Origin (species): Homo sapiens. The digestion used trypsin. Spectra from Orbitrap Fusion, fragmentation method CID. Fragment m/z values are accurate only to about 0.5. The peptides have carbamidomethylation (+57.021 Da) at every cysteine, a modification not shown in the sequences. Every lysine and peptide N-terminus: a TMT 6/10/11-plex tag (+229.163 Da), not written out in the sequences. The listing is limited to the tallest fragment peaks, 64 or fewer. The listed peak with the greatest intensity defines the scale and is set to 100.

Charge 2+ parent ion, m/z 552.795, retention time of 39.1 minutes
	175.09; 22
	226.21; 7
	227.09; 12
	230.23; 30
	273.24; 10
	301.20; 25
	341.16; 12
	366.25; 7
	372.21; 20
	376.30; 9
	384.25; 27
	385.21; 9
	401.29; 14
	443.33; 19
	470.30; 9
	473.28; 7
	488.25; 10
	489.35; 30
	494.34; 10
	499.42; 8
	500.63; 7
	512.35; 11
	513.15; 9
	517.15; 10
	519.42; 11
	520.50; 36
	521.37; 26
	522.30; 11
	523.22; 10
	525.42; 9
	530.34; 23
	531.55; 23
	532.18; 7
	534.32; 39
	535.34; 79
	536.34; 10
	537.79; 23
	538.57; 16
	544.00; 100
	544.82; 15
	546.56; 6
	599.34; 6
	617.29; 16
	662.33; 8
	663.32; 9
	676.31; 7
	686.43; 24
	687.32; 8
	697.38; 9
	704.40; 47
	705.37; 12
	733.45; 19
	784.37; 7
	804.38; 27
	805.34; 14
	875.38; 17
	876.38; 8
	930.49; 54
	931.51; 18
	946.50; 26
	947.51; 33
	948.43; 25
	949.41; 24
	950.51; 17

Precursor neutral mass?
1103.575 Da, where the mass equals 2 times (m/z − 1.00728).

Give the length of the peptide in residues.
Peptide length = 9 residues.

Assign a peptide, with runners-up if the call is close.
AAASSSPER
Est. probability: 99%

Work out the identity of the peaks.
[(175.09, "y(1)"), (401.29, "y(3)"), (488.25, "y(4)"), (662.33, "y(6)"), (733.45, "y(7)"), (804.38, "y(8)"), (301.20, "b(1)"), (372.21, "b(2)"), (443.33, "b(3)"), (530.34, "b(4)"), (617.29, "b(5)"), (704.40, "b(6)"), (930.49, "b(8)"), (384.25, "y(3)-NH3"), (470.30, "y(4)-H2O"), (512.35, "b(4)-H2O"), (599.34, "b(5)-H2O"), (686.43, "b(6)-H2O"), (784.37, "b(7)-NH3"), (273.24, "a(1)"), (676.31, "a(6)"), (544.00, "precursor-H2O 2+"), (385.21, "y(3)-NH3 isotope"), (687.32, "b(6)-H2O isotope"), (705.37, "b(6) isotope"), (805.34, "y(8) isotope"), (931.51, "b(8) isotope")]

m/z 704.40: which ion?
The m/z 704.40 peak is b(6), meaning the first 6 residues (AAASSS), charge 1+.